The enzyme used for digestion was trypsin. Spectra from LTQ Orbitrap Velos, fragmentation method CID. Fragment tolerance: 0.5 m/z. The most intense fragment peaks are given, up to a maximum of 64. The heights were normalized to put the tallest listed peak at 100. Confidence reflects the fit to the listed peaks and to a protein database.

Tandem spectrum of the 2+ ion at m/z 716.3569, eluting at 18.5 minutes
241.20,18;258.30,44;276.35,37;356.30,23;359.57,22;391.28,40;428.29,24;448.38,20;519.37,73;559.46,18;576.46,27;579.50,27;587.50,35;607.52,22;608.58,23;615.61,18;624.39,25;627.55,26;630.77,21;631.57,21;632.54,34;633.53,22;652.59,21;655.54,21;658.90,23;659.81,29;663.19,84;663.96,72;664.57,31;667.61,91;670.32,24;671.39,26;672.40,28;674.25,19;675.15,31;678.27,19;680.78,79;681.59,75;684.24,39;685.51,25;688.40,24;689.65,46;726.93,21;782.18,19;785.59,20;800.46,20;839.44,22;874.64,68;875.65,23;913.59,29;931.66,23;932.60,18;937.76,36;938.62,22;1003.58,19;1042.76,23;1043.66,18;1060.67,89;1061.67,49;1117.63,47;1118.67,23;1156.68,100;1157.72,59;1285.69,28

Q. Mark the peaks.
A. y2 +EK (276.35), y3 +D (391.28), y4 +K (519.37), y5 +I (632.54), y7 +NQ (874.64), y8 +E (1003.58), y9 +G (1060.67), y10(2+) +L (587.50), b7 (672.40), b8 +Q (800.46), b9 +I (913.59), b11 +KD (1156.68), b12 +E (1285.69), y2-18 (258.30), b3-18 (241.20), y7 13C (875.65), y9 13C (1061.67), b11 13C (1157.72)

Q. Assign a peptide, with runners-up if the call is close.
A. [Carbamidomethyl]-GGSLGENQIKDEK (prob. 0.85)